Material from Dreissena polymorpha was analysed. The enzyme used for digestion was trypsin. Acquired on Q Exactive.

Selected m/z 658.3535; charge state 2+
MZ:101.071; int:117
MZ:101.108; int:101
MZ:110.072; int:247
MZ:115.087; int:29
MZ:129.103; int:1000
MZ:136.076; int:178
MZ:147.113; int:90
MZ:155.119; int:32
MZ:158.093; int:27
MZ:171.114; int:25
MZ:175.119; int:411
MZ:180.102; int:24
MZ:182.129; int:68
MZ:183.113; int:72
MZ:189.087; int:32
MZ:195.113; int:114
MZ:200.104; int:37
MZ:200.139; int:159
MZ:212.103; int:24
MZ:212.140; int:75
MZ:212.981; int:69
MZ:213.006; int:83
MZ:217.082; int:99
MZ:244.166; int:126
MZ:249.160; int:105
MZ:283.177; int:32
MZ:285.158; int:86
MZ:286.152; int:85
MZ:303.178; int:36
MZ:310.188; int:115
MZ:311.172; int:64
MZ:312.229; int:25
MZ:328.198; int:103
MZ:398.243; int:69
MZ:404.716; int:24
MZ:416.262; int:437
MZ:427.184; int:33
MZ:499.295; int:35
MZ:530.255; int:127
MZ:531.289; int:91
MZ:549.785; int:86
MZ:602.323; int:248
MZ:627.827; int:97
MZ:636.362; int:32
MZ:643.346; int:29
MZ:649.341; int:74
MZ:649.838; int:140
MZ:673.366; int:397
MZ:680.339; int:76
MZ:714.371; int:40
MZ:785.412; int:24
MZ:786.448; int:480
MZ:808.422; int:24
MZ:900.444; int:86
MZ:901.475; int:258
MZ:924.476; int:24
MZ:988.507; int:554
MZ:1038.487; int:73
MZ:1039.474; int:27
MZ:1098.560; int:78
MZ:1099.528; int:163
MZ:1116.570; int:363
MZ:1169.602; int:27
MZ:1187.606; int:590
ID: KAQSDLAADLQR (firm)
Elemental formula: C54H94N18O20
Calculated monoisotopic mass: 1314.6892 Da
Matched intensity: 63%
Bond coverage: 11 of 11
Protein: Band 7 domain-containing protein (DPMN_150656, A0A9D4FI36)
Location: 232-243
Organism: Dreissena polymorpha
Neutral mass: 1314.692 Da
Residues whose order the peaks leave open: none
Assignments: 101.071: immonium Q, 101.108: a1, 158.093: y1-NH3, 175.119: y1, 182.129: b2-H2O, 183.113: b2-NH3, 200.104: int. AQ, 200.139: b2, 286.152: y2-NH3, 303.178: y2, 310.188: b3-H2O, 311.172: b3-NH3, 328.198: b3, 416.262: y3, 530.255: b5, 531.289: y4, 549.785: y10-H2O^2, 602.323: y5, 643.346: b6, 649.341: parent-H2O^2, 649.838: parent-NH3^2, 673.366: y6, 785.412: b8, 786.448: y7, 900.444: b9, 901.475: y8, 988.507: y9, 1098.560: y10-H2O, 1116.570: y10, 1169.602: y11-H2O, 1187.606: y11